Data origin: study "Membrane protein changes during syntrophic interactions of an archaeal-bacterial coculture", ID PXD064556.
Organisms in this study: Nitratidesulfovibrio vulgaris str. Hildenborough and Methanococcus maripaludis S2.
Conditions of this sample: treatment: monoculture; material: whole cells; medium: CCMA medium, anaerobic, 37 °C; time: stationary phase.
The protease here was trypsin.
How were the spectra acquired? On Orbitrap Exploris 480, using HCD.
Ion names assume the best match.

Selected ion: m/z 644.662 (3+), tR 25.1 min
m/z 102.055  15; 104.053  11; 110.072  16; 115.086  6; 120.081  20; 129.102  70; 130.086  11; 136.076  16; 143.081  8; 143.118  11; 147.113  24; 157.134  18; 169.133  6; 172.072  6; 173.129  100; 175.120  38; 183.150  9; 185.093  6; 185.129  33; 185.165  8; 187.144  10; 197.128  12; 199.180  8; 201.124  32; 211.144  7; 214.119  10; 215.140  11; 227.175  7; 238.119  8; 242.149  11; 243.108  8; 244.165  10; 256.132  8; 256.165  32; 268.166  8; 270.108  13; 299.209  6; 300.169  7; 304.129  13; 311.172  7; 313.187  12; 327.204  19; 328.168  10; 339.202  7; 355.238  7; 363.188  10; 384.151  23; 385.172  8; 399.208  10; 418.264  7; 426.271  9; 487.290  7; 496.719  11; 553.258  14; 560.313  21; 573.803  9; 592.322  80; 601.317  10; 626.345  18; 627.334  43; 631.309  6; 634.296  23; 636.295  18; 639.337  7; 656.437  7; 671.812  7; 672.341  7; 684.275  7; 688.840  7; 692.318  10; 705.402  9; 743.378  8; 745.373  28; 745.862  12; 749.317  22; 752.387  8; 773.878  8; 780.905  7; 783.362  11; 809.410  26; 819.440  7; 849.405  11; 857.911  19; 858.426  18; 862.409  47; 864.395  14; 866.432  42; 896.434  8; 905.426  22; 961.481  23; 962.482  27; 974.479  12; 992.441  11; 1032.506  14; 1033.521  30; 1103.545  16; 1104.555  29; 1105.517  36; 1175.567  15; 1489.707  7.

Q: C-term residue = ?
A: Lysine, K.

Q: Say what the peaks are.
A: y1 +K 147.113, y3 +SE 363.188, y6 +NSQ 692.318, y8 +NV 905.426, y9 +K 1033.521, y10(2+) +L 573.803, y12(2+) +DD 688.840, y13(2+) +L 745.373, y14(2+) +A 780.905, y15(2+) +G 809.410, y16(2+) +N 866.432, b2 +SL 201.124, y1-18 129.102, y1-17 130.086, y16-17(2+) 857.911, a2 173.129, int(GAL) 242.149, int(NGA) 243.108, immonium E 102.055

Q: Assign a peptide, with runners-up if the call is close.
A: SLNGALDDLKNVNSQSEK, 99%

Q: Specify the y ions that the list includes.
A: y1, y3, y6, y8, y9, y10, y12, y13, y14, y15 and y16.

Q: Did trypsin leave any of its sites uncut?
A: Cleavage was missed after K10, for a total of 1.

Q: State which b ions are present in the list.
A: b2.